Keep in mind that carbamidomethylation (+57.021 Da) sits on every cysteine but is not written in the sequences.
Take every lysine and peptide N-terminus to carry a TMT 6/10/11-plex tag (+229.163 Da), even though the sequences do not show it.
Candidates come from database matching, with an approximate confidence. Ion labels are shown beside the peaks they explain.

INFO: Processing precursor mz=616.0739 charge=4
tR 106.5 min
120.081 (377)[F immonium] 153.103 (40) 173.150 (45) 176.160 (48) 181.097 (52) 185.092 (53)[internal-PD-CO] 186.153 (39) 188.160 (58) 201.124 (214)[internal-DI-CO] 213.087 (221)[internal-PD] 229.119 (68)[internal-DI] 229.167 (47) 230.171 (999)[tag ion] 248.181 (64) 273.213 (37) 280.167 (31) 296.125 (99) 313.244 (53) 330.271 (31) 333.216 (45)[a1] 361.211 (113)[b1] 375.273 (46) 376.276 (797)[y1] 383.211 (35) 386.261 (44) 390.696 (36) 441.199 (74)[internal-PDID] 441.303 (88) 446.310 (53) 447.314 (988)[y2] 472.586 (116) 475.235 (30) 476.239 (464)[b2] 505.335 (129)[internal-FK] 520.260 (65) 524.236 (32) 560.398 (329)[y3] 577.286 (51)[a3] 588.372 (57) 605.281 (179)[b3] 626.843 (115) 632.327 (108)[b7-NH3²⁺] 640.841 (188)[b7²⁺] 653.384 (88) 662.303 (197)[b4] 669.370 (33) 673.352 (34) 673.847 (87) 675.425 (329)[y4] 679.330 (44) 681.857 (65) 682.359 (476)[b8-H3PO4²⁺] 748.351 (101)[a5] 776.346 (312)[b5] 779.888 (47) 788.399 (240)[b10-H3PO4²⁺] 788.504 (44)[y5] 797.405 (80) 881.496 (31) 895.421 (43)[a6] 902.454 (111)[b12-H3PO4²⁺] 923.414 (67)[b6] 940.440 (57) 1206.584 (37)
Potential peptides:
1) MDEGNFKT[+79.9663]PDIDLAK [99%]
Mass error: +3.4 ppm; Explained intensity: 79%; From protein: Neural cell adhesion molecule 1 (Ncam1, P13595); Protein positions: 1023-1037; Protein's organism: Mus musculus; Measured neutral mass: 2460.266 Da

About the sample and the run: The sample was obtained from Mus musculus. The study asks which phosphorylation sites in mouse cortical neurons depend on the kinase SLK. Cultured neurons were transduced with control or shRNA against Slk lentivirus (5 replicates each), TMT10plex-labelled, combined, phospho-enriched and fractionated, so each run holds all conditions mixed. Neurons lysed in SDS buffer with phosphatase inhibitors, lyophilized, trypsin digested, TMT10plex labelled, pooled, phosphopeptide enriched, fractionated by hydrophilic ion chromatography, analysed by nano LC-MS/MS on a Q Exactive. Sample conditions: material: cultured cortical neurons; time: 14-15 days in vitro; medium: Basal Medium Eagle with B-27, FBS, glucose, L-glutamine; extract: phosphopeptide enrichment; mixed conditions: control vector (channels 126-128C) and Slk knockdown shRNA (channels 129N-131). Digestion was done with trypsin. MS/MS on Q Exactive, fragmentation by HCD.